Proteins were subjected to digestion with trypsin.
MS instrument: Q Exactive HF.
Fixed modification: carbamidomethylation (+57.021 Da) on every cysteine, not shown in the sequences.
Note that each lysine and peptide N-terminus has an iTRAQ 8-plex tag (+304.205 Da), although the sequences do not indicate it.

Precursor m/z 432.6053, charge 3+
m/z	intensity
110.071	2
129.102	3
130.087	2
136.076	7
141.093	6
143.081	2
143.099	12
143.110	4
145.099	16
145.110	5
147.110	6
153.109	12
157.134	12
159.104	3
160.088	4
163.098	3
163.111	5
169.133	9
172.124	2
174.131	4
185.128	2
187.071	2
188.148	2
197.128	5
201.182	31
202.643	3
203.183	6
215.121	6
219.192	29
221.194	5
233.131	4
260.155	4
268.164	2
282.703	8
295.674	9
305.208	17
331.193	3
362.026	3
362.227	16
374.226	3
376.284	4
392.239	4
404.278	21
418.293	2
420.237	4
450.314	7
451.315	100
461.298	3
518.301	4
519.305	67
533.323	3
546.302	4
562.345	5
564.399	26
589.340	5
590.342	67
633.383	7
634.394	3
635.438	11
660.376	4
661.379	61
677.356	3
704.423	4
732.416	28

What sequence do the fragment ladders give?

The uncharged mass of the precursor at m/z 432.6053 (3+) is 1294.794 Da.

Starting from water plus a proton (19.018), the y series reads from the C-terminus:
y1 451.315: +432.297 = K(+304.21)
y2 564.399: +113.084 = L/I
y3 635.438: +71.039 = A
Last y ion to whole peptide (MH+): 660.36 = residues not identified by this step

b ions read from the N-terminal end; the starting point is a proton (1.007):
b1 404.278: +403.271 = V with the terminal +304.21
b2 519.305: +115.027 = D
b3 590.342: +71.037 = A
b4 661.379: +71.037 = A
b5 732.416: +71.037 = A
From the last b ion up to MH+ less water: 545.37 = a gap that fits K(+304.21) + L/I (order open)

Record: peptide VDAAALK, matched; mass 1294.807 Da, calculated. The mass differences alone cannot distinguish L from I.

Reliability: 90%
Fragment annotation:
internal AA 143.081
internal AL-CO 157.134
internal AL 185.128
internal DA 187.071
y2²⁺ 282.703
whole tag 305.208
a1 376.284
b1 404.278
y1 451.315
b2 519.305
a3 562.345
y2 564.399
b3 590.342
a4 633.383
y3 635.438
b4 661.379
a5 704.423
b5 732.416